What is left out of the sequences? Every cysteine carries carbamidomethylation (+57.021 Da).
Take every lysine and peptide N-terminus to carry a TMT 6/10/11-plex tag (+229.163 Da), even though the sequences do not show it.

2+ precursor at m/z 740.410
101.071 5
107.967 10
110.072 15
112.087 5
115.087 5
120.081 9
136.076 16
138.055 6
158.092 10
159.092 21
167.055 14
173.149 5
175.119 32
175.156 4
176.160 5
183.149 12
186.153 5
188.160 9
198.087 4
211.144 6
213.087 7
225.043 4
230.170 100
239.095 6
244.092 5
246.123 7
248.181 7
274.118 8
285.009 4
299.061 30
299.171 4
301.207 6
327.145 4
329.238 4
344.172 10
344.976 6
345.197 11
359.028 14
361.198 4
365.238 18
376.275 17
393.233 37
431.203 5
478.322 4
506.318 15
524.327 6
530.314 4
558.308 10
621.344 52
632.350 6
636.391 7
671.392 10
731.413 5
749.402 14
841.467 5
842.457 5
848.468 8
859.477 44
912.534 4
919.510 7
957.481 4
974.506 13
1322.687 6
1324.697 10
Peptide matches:
  YLDQVALSWR | almost certain
Molecular formula: C66[13C]4H107N16[15N]O18 | Calculated monoisotopic mass: 1478.8085 Da | Share of listed intensity explained: 62% | From protein: Collagen alpha-2(VI) chain (COL6A2, P12110) | Residues: 86-95 | Neutral mass: 1478.805 Da | Order not shown by the fragments: L7-S8
Peak identities:
cleaved tag 230.17
b3 621.34
y7 859.48
b1 393.23
y1 175.12
imm. W 159.09
a1 365.24
imm. Y 136.08
b2 506.32
b4 749.40
y8 974.51
y2-NH3 344.17
y1-NH3 158.09
int. SW 274.12
b5 848.47
b6 919.51
int. SW-CO 246.12
y5 632.35
y3-NH3 431.20
y7-H2O 841.47
imm. Q 101.07
imm. R-NH3 112.09
int. DQ 244.09
y7-NH3 842.46
y6 731.41
a2 478.32
int. QVA 299.17
y8-NH3 957.48
y2 361.20

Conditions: Origin (species): Homo sapiens. Sample conditions: run type: fraction series; material: corneal stroma tissue (surgical lenticule); clinical group: myopia; tmt channels: low myopia (3 pools) and high myopia (3 pools); fraction: fraction 11. Digestion: trypsin. Setup: Q Exactive, HCD.